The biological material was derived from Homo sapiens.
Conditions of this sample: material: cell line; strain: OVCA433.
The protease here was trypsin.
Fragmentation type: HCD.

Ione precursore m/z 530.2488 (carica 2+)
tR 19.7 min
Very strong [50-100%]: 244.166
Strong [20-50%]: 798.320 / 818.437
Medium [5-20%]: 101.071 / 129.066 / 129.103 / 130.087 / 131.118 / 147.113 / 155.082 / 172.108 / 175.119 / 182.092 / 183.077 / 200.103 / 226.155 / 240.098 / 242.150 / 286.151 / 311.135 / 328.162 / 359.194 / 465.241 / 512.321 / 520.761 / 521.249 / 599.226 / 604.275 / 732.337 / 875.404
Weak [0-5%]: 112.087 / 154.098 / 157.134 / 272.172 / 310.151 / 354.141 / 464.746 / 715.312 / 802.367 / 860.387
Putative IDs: {"QAQQNMDPK": "confident, 99%"}
Modified residues: none
Elemental formula: C42H70N14O16S
Theoretical neutral mass: 1058.4815 Da
Error: +1.5 ppm
Matched intensity: 65%
Bond coverage: 6 of 8
Measured neutral mass: 1058.483 Da
What each peak is: y1 at 147.113, y2 at 244.166, y3 at 359.194, y5 at 604.275, y6 at 732.337, y7 at 860.387, b2 at 200.103, b3 at 328.162, y1-18 at 129.103, y1-17 at 130.087, y2-18 at 226.155, y6-17 at 715.312, b2-18 at 182.092, b2-17 at 183.077, b3-18 at 310.151, b3-17 at 311.135, b7-18 at 798.320, a1 at 101.071, a2 at 172.108